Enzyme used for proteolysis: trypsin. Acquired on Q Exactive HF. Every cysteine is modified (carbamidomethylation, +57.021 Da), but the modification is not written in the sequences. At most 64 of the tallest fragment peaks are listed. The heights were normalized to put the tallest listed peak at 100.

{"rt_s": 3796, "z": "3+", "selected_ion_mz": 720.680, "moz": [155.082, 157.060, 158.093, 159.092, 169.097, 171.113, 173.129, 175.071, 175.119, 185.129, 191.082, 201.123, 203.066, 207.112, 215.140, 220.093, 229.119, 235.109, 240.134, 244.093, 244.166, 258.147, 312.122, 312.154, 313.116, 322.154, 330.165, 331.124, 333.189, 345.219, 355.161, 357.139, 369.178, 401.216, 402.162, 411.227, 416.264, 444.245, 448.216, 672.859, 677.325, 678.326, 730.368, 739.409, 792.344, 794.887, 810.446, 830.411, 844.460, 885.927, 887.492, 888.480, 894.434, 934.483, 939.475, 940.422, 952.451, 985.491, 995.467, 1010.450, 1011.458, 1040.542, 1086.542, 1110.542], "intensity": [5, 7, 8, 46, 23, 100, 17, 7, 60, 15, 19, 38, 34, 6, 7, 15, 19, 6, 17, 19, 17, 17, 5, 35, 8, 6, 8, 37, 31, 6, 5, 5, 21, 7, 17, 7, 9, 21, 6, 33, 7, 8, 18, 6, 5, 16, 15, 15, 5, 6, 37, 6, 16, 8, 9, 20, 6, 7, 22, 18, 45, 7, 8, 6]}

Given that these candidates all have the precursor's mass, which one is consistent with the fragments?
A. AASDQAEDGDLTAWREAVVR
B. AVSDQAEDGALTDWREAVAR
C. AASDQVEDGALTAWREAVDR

Answer: B
Tally of matched b and y ions: 1 for A, 13 for B and 4 for C.

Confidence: near certain
Peak identities: 175.12 -> y1 +R, 345.22 -> y3 +VA, 416.26 -> y4 +A, 887.49 -> y7 +WRE, 444.25 -> y7²⁺, 672.86 -> y12²⁺, 730.37 -> y13²⁺ +D, 794.89 -> y14²⁺ +E, 830.41 -> y15²⁺ +A, 894.43 -> y16²⁺ +Q, 995.47 -> y18²⁺ +SD, 171.11 -> b2 +AV, 258.15 -> b3 +S, 158.09 -> y1-NH3, 985.49 -> y8-NH3, 1086.54 -> y9-NH3, 885.93 -> y16-NH3²⁺, 240.13 -> b3-H2O, 355.16 -> b4-H2O, 175.07 -> internal-SD-CO, 185.13 -> internal-AL, 203.07 -> internal-SD, 215.14 -> internal-LT, 244.09 -> internal-DQ, 312.15 -> internal-LTD-H2O, 313.12 -> internal-SDQ-H2O, 330.17 -> internal-LTD, 331.12 -> internal-SDQ, 402.16 -> internal-SDQA, 159.09 -> immonium W
Likely co-fragmented peptide: KFTILDSEWTEASGHLTPK, charge 3, m/z 720.71; its peaks: 244.17 -> y2, 739.41 -> y7, 810.45 -> y8, 934.48 -> b8, 1040.54 -> y10